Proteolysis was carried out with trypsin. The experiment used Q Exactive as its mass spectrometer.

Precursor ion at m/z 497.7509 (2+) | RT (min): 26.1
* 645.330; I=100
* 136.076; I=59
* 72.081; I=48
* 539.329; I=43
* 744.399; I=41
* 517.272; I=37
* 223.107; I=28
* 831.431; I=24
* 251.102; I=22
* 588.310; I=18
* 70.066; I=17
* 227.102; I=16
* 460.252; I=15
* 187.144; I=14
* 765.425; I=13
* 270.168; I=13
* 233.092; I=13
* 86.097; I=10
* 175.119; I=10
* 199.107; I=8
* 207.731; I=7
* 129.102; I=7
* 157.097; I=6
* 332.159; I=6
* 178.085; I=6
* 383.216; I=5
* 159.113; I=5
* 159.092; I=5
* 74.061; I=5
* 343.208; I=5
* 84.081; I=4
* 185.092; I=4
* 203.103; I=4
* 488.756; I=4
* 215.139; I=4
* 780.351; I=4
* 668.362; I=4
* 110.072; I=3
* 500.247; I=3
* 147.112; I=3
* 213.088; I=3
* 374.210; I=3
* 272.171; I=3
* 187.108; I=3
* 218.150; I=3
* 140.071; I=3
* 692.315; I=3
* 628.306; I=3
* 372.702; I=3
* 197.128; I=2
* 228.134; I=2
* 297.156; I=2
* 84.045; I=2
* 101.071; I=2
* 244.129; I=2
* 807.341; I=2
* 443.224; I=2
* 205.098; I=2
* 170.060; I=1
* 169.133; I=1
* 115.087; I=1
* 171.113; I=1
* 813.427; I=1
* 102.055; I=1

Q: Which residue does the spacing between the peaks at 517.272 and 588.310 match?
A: The spacing of 71.038 matches alanine (A), whose residue mass is 71.037.

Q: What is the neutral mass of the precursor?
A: Evaluating 2 × (m/z − 1.00728) gives 993.487 Da.

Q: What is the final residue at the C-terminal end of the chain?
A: Arginine, i.e. R.

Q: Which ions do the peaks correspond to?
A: 175.119: y1, 460.252: y4, 517.272: y5, 588.310: y6, 645.330: y7, 744.399: y8, 372.702: y8 2+, 831.431: y9, 251.102: b2, 443.224: y4-NH3, 500.247: y5-NH3, 628.306: y7-NH3, 813.427: y9-H2O, 233.092: b2-H2O, 332.159: b3-H2O, 223.107: a2, 129.102: internal VG-CO, 157.097: internal VG, 159.113: internal SV-CO, 185.092: internal PS, 187.108: internal SV, 228.134: internal VGA, 244.129: internal SVG, 70.066: imm. P, 72.081: imm. V, 74.061: imm. T, 136.076: imm. Y

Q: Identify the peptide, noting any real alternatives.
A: YSVGAGPSTR
Conf.: 0.99
Not ruled out: none in contention

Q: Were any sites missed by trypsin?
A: Zero.

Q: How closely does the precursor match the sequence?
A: The m/z should be 497.7513 in theory, so the error is -0.7 ppm.